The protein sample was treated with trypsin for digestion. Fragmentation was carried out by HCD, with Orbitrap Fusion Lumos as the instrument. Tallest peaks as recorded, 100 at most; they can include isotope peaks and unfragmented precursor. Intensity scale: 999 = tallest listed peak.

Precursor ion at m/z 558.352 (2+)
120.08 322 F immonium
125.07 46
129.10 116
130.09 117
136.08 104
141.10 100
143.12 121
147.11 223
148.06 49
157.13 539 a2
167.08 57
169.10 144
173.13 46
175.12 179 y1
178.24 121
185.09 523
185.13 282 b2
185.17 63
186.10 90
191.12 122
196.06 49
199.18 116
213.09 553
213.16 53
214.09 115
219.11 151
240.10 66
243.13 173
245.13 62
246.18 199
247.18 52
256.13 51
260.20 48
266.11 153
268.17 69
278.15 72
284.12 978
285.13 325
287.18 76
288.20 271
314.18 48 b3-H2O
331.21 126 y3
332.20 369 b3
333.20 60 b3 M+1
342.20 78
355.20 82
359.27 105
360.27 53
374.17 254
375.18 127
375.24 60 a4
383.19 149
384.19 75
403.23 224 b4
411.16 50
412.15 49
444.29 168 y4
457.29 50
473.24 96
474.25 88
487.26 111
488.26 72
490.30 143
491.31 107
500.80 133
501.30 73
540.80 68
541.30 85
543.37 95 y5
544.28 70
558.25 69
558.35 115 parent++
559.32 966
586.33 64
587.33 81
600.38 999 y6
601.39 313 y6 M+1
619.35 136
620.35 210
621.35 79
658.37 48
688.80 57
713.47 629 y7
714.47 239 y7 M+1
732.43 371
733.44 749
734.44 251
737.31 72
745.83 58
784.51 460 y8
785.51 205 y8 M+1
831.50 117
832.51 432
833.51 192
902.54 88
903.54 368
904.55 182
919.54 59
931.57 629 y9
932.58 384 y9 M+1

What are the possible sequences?
AIFALGVLGVR
Confidence: 0.99

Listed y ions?
y1, y3, y4, y5, y6, y7, y8 and y9.

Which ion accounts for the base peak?
You are looking at y6 at m/z 600.38, which corresponds to the last 6 residues (GVLGVR), charge 1+.

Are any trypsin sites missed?
Missed cleavages: none.

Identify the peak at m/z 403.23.
m/z 403.23: b4, the first 4 residues (AIFA), charge 1+.